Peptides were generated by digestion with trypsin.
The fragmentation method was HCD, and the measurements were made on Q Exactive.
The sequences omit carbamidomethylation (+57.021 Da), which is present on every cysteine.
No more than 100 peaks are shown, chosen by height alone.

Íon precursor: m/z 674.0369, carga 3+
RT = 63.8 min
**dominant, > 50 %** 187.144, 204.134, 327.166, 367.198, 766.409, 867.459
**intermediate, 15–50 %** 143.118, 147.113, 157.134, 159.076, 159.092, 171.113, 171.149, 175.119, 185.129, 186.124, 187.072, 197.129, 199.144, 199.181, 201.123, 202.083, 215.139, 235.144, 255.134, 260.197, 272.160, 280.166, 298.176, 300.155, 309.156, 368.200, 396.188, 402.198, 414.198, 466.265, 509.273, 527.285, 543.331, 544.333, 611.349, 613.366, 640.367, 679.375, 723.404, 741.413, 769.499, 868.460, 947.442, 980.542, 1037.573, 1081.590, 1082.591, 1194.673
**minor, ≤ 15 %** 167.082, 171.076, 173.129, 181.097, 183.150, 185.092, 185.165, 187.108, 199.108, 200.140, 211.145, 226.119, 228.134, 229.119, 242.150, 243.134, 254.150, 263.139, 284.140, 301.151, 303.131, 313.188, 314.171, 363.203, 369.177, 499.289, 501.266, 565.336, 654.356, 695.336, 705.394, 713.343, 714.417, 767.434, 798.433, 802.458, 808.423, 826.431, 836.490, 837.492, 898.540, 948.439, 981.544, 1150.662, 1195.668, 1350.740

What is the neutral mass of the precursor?
Result 2019.089 Da; calc: (m/z − 1.00728) × 3.

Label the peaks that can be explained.
147.113 y1
204.134 y2
367.198 y3
466.265 y4
565.336 y5
679.375 y6
766.409 y7
867.459 y8
980.542 y9
1081.590 y10
1194.673 y11
187.072 b2
300.155 b3
713.343 b7
826.431 b8
186.124 y2-18
187.108 y2-17
695.336 b7-18
808.423 b8-18
159.076 a2
272.160 a3
798.433 a8
301.151 int. SNV
303.131 int. TSN
309.156 int. PTQ-18
313.188 int. NVV
327.166 int. PTQ
402.198 int. TSNV
414.198 int. PTQS
527.285 int. PTQSI
640.367 int. PTQSIL
368.200 y3 isotope
868.460 y8 isotope
981.544 y9 isotope
1082.591 y10 isotope
1195.668 y11 isotope

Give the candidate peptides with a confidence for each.
N(+0.98)AIPTQSILTITSNVVYGK
Reliability: 95%

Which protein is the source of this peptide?
Formate acetyltransferase (pflB, B6EH58), residues 595 to 613.

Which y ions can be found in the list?
y1, y2, y3, y4, y5, y6, y7, y8, y9, y10 and y11.